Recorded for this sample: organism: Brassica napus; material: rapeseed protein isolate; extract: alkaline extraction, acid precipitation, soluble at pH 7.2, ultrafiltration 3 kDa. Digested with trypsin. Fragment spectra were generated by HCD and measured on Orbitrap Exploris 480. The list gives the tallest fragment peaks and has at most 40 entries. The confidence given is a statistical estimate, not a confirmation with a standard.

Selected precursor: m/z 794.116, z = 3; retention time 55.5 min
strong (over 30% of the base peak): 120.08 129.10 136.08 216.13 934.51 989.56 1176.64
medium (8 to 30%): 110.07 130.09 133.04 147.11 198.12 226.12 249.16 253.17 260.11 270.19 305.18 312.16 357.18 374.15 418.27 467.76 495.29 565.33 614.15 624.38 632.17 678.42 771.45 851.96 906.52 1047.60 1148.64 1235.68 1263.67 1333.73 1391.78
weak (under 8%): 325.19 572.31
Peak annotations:
imm F: 120.08
y1-H2O: 129.10
y1-NH3: 130.09
imm Y: 136.08
y1: 147.11
int SK-H2O: 198.12
int SK: 216.13
b2-NH3: 253.17
b2: 270.19
y3: 305.18
int PVD: 312.16
y4: 418.27
b8(2+): 467.76
y9(2+): 495.29
y5: 565.33
int PVDIF: 572.31
b6: 624.38
y6: 678.42
b7: 771.45
b15(2+): 851.96
a8: 906.52
b8: 934.51
y9: 989.56
b9: 1047.60
a10: 1148.64
b10: 1176.64
a11: 1235.68
b11: 1263.67
y12: 1333.73
b12: 1391.78
Match: LRPGTVFYLQ[+0.9840]SKPVDIFLGTK, probability 0.99
Modified residues: deamidation on Q10 | Theoretical neutral mass: 2379.3202 Da | Matched intensity: 84% | Cleavages seen: 13 of 20